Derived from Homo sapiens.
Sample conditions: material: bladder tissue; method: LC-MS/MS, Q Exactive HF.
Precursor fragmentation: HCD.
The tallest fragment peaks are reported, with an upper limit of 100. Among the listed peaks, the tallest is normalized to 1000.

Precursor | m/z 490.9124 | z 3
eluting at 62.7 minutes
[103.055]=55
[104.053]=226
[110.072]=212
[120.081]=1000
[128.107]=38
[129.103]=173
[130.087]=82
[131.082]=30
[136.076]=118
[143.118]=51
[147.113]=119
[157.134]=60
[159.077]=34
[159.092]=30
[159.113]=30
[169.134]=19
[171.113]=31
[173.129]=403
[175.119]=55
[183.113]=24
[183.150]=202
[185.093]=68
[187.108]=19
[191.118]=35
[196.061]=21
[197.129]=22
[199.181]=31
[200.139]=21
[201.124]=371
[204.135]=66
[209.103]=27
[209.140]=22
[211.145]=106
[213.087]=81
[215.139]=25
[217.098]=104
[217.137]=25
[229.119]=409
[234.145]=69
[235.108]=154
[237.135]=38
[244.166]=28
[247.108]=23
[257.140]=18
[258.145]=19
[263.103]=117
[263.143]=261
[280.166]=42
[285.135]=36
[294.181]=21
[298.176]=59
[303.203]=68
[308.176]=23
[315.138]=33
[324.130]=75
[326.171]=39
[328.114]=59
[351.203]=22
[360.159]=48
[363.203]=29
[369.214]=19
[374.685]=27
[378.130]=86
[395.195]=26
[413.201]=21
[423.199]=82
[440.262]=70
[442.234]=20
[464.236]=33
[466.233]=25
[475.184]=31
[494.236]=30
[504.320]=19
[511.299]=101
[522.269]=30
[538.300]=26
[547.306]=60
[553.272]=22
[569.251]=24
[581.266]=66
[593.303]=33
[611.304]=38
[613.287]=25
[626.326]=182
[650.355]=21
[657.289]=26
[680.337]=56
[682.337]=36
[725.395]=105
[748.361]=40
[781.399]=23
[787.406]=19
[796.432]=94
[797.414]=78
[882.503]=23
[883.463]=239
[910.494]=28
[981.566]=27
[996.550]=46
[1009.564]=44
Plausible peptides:
1) FDDPLSAVDAHVGK 0.99
PTMs: none; Chemical formula: C65H99N17O22; Precursor mass error: +0.2 ppm; Matched intensity: 46%; Protein match: Multidrug resistance-associated protein 1 (ABCC1, P33527); Protein positions: 791-804
Assigned peaks: 110.072: Imm-H, 120.081: Imm-F, 129.103: y1-H2O, 130.087: y1-NH3, 147.113: y1, 187.108: y2-NH3, 204.135: y2, 235.108: a2, 258.145: internal SAV, 263.103: b2, 280.166: internal PLS-H2O, 298.176: internal PLS, 303.203: y3, 324.130: internal DAH, 326.171: internal DPL, 328.114: internal DDP, 363.203: y7^2, 369.214: internal PLSA, 378.130: b3, 413.201: internal DPLS, 423.199: internal VDAH, 440.262: y4, 442.234: y9^2, 475.184: b4, 511.299: y5, 538.300: y11-H2O^2, 547.306: y11^2, 626.326: y6, 657.289: b6-H2O, 725.395: y7, 796.432: y8, 883.463: y9, 996.550: y10